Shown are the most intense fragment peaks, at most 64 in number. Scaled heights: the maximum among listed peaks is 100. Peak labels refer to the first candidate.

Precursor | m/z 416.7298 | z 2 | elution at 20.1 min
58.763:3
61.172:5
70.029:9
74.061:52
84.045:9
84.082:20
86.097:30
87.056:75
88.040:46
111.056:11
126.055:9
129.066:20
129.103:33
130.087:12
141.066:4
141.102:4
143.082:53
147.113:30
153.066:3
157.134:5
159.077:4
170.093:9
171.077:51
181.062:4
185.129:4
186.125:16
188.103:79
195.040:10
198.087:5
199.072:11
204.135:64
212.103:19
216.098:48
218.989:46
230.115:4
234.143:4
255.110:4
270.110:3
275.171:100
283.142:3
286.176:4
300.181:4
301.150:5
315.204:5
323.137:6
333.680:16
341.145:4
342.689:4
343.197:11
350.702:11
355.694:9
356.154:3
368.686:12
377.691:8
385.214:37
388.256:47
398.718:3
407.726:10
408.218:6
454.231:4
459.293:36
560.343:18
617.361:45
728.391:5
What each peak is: 147.11 [y1], 204.14 [y2], 275.17 [y3], 388.26 [y4], 459.29 [y5], 560.34 [y6], 617.36 [y7], 216.10 [b2], 129.10 [y1-H2O], 130.09 [y1-NH3], 186.13 [y2-H2O], 300.18 [y7-H2O++], 350.70 [y8-H2O++], 198.09 [b2-H2O], 199.07 [b2-NH3], 255.11 [b3-H2O], 356.15 [b4-H2O], 87.06 [a1], 188.10 [a2], 407.73 [precursor-H2O++], 408.22 [precursor-NH3++], 129.07 [internal-AG], 141.07 [internal-TG-H2O], 157.13 [internal-AI-CO], 159.08 [internal-TG], 185.13 [internal-AI], 212.10 [internal-GTA-H2O], 230.12 [internal-GTA], 286.18 [internal-TAI], 343.20 [internal-GTAI], 74.06 [immonium T], 84.08 [immonium K-NH3], 86.10 [immonium L/I]
Match: NTGTAIAGK
Match confidence: high, 99%
Modifications: none; Formula: C34H61N11O13; Calculated monoisotopic mass: 831.4450 Da; Bonds covered: 7 of 8; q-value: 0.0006; Protein: Isocitrate dehydrogenase (NAD(+)) 3 non-catalytic subunit gamma, isoform A (Idh3g, Q8MT18); Protein positions: 315-323; Species: Drosophila melanogaster; Observed mass: 831.445 Da; Residues the ladder does not order: N1-T2

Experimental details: Material from Drosophila melanogaster was analysed. Conditions of this sample: material: flight muscle. The proteins had been digested by trypsin. Spectra from Q Exactive HF, fragmentation method HCD.